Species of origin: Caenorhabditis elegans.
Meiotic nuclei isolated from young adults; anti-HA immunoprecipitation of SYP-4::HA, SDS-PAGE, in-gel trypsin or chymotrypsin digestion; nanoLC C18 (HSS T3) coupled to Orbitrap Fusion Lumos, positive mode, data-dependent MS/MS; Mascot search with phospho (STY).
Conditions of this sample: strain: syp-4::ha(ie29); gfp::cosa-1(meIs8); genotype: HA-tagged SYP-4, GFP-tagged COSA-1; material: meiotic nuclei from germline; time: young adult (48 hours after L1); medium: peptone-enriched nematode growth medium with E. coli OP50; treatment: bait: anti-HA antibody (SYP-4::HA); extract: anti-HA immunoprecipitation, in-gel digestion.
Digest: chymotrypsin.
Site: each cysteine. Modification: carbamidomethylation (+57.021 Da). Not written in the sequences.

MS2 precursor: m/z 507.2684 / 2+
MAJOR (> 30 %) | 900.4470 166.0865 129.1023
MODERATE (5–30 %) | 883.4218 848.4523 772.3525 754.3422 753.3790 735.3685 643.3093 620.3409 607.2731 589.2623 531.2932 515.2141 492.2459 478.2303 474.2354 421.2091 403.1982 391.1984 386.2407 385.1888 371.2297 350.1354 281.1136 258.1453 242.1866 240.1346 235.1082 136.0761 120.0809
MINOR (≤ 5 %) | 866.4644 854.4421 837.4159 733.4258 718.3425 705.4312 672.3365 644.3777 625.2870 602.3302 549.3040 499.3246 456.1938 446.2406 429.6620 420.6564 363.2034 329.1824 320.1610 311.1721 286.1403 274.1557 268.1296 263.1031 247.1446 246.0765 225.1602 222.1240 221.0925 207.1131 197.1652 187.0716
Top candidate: IKEKYADF, 0.99
Modifications: none
Chemical formula: C48H72N10O14
Share of listed intensity explained: 50%
Cleavages seen: 6 of 7
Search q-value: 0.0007
From protein: Large ribosomal subunit protein bL28m (mrpl-28, O76606)
Organism: Caenorhabditis elegans
Precursor neutral mass: 1012.522 Da
Peak assignments:
y1 166.09
y2 281.11
y4 515.21
y5 643.31
y6 772.35
y7 900.45
b2 242.19
b3 371.23
b4 499.32
b6 733.43
b7 848.45
y2-H2O 263.10
y6-H2O 754.34
y7-NH3 883.42
b2-NH3 225.16
b5-H2O 644.38
a6 705.43
int YAD 350.14
int KYA 363.20
int KEK 386.24
int EKY-H2O 403.20
int EKY 421.21
int KYAD 478.23
int EKYA 492.25
int KEKY 549.30
imm F 120.08
imm Y 136.08